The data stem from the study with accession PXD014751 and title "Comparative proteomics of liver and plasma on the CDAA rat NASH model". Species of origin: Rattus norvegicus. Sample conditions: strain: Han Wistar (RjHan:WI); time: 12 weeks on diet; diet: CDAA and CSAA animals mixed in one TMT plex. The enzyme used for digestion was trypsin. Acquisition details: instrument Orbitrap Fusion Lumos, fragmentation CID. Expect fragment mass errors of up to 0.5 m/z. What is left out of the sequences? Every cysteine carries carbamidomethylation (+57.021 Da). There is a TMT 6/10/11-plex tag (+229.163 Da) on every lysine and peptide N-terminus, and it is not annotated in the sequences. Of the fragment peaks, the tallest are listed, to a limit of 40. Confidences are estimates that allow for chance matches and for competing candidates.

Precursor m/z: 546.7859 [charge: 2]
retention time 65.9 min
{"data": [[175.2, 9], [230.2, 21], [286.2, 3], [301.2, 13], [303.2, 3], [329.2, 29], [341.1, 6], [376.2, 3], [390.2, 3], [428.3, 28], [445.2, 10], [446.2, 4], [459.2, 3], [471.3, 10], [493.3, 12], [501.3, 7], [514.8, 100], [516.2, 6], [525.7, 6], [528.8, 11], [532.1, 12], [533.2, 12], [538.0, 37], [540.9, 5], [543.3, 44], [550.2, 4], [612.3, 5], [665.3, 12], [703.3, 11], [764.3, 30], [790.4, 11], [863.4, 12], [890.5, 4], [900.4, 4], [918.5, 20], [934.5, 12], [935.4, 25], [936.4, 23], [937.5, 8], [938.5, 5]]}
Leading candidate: VVDCSQR - 0.99
Molecular formula: C41[13C]4H78N13[15N]O15S; Monoisotopic mass: 1091.5596 Da; Explained intensity: 48%; Cleavages seen: 6 of 6; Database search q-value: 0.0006; Measured neutral mass: 1091.557 Da; Termini: one end was not made by the enzyme; Residues whose order the peaks leave open: none
Peak identities: 175.2 (y1), 286.2 (y2-17), 301.2 (a1), 303.2 (y2), 329.2 (b1), 390.2 (y3), 428.3 (b2), 533.2 (y4-17), 538.0 (prec-18^2), 543.3 (b3), 550.2 (y4), 665.3 (y5), 703.3 (b4), 764.3 (y6), 790.4 (b5), 890.5 (a6), 900.4 (b6-18), 918.5 (b6)